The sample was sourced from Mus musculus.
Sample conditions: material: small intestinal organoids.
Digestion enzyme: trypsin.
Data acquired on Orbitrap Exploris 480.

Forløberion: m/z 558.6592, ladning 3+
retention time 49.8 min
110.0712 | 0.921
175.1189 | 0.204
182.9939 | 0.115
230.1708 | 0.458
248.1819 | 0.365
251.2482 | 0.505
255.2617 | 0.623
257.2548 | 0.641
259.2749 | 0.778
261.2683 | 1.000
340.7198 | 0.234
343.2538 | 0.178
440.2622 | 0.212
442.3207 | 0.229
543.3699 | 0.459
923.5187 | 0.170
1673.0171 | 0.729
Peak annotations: 175.12 y1 +R, 923.52 y7, 343.25 b1 +(tmt)-I, 442.32 b2 +V, 543.37 b3 +T, 340.72 b4(2+) +H, 440.26 b6(2+) +AQ, 110.07 imm. H, 230.17 tag ion
Top hit: (tmt)-IVTHAQLLEQHR, 0.99
Molecular formula: C71[13C]4H125N22[15N]O20
Matched intensity: 39%
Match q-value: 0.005
Neutral mass: 1672.956 Da